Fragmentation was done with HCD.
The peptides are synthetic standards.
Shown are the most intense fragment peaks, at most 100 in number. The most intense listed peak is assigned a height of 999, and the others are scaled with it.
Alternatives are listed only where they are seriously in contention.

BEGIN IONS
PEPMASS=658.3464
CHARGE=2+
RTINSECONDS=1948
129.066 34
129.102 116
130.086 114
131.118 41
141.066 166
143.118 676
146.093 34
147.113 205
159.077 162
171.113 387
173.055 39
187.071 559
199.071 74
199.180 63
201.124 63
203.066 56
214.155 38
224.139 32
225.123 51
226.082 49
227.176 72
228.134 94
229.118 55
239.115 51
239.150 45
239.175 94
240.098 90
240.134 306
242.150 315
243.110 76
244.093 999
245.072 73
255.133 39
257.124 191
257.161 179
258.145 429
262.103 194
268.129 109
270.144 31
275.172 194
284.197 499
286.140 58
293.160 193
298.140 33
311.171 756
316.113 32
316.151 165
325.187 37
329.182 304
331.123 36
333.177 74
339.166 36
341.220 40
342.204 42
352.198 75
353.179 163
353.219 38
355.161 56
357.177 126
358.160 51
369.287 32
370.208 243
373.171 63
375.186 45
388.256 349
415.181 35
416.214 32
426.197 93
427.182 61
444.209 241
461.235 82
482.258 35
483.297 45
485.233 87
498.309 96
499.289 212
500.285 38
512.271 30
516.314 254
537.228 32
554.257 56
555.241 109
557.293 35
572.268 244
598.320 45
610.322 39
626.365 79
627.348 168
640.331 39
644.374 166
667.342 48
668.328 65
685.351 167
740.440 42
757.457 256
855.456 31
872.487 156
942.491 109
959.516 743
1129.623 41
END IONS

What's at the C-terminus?
Lysine (K)

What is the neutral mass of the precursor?
1314.678 Da, where the mass equals 2 times (m/z − 1.00728).

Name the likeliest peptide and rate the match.
* ADGISDLQQLQK (99%)

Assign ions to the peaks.
y1-H2O 129.102; y1-NH3 130.086; internal-GI-CO 143.118; y1 147.113; a2 159.077; internal-GI 171.113; internal-DG 173.055; b2 187.071; internal-IS 201.124; internal-SD 203.066; internal-LQ-CO 214.155; b3-H2O 226.082; internal-DL 229.118; internal-LQ 242.150; b3 244.093; internal-QQ 257.124; y2-H2O 257.161; y2-NH3 258.145; y2 275.172; internal-DGI 286.140; internal-ISD-H2O 298.140; internal-ISD 316.151; a4 329.182; b4-H2O 339.166; b4 357.177; internal-LQQ 370.208; internal-DGIS 373.171; y3 388.256; a5 416.214; b5-H2O 426.197; b5 444.209; internal-DLQQ 485.233; y4-NH3 499.289; y4 516.314; y5-NH3 627.348; y5 644.374; y6 757.457; y7-NH3 855.456; y7 872.487; y8-NH3 942.491; y8 959.516; y10 1129.623

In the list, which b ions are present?
b2, b3, b4 and b5.

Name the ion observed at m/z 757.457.
It is y6 at m/z 757.457: the last 6 residues (LQQLQK), charge 1+.

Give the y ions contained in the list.
y1, y2, y3, y4, y5, y6, y7, y8 and y10.

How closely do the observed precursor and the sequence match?
Taking 658.3462 as the calculated m/z, the error equals +0.2 ppm.